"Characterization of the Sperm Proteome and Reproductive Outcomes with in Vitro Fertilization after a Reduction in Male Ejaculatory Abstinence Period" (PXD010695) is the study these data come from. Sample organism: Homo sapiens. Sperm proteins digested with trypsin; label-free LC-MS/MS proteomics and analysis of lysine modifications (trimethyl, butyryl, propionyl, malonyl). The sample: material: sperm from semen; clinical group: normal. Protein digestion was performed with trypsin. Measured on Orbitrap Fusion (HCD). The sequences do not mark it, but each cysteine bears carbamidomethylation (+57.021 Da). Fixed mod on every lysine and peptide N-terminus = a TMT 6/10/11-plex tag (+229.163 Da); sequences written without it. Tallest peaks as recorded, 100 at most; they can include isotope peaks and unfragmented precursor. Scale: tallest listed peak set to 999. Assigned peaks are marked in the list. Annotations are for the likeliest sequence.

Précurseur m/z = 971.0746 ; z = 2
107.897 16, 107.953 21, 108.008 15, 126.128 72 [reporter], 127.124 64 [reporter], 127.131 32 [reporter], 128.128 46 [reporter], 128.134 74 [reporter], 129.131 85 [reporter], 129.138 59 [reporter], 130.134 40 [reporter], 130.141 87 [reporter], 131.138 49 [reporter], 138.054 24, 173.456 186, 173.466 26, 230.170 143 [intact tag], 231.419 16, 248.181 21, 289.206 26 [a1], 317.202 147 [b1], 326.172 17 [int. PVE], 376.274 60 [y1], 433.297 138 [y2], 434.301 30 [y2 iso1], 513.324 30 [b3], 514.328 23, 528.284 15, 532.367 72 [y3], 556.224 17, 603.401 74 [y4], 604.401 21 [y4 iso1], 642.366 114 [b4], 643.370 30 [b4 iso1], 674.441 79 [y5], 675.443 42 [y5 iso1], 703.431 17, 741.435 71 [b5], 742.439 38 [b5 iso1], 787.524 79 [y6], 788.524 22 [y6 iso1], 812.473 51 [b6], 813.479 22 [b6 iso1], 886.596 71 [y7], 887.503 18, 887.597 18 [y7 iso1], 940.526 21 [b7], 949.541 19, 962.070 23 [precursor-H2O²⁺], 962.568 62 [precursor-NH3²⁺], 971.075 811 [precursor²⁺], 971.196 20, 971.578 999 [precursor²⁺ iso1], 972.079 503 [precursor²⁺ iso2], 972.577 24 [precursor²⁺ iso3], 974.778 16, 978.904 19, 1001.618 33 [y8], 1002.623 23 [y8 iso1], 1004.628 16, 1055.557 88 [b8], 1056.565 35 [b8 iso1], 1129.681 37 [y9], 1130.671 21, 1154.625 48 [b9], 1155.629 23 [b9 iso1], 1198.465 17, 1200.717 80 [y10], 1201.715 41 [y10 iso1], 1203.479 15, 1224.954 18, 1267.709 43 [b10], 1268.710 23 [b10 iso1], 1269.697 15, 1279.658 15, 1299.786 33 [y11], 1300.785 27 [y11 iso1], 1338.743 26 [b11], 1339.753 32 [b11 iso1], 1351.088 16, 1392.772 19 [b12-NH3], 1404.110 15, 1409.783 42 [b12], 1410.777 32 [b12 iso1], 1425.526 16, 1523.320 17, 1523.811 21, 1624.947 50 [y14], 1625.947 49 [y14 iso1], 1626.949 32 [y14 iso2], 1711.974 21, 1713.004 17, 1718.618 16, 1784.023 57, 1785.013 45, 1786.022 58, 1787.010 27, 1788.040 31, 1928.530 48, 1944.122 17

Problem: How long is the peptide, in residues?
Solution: Peptide length = 15 residues.

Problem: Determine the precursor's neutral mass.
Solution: With 1.00728 as the proton mass, (m/z − 1.00728) × 2 = 1940.135 Da.

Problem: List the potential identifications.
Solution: SPVEVAQDVLAAVGK
ID confidence: almost certain
Also possible: none close

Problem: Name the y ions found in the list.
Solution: y1, y2, y3, y4, y5, y6, y7, y8, y9, y10, y11 and y14.

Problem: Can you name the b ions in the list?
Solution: b1, b3, b4, b5, b6, b7, b8, b9, b10, b11 and b12.

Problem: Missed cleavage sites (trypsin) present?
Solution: No.